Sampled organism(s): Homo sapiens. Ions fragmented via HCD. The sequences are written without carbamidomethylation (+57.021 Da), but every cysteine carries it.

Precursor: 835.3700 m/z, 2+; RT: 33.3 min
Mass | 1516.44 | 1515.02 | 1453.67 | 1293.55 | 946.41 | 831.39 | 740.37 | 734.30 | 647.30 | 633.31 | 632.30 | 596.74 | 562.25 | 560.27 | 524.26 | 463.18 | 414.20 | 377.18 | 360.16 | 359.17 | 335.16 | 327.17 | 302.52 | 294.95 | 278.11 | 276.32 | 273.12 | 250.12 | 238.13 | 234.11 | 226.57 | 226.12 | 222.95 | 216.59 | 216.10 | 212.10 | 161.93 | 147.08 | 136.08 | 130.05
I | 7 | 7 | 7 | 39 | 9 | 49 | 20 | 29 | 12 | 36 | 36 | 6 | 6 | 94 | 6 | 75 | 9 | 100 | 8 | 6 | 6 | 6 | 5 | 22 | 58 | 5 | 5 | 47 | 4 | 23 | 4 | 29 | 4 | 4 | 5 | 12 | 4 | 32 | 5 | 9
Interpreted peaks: y1-NH3 at 130.05, Y immonium at 136.08, y1 at 147.08, y2-H2O at 216.10, internal PQ at 226.12, y2 at 234.11, a2 at 250.12, b2 at 278.11, internal PQT at 327.17, y3 at 335.16, b3-H2O at 359.17, b3-NH3 at 360.16, b3 at 377.18, internal SPQT at 414.20, internal PSYD at 463.18, y5 at 560.27, y6 at 647.30, y8 at 831.39, y9 at 946.41, y12 at 1293.55
Proposed peptides:
  NYVPSYDPSSPQTSQ, high
Molecular formula: C72H104N18O28 | Protein: Nuclear factor 1 B-type (NFIB, O00712) | Order taken from the database: N1-Y2, P4-Y6, P8-S9, P11-Q12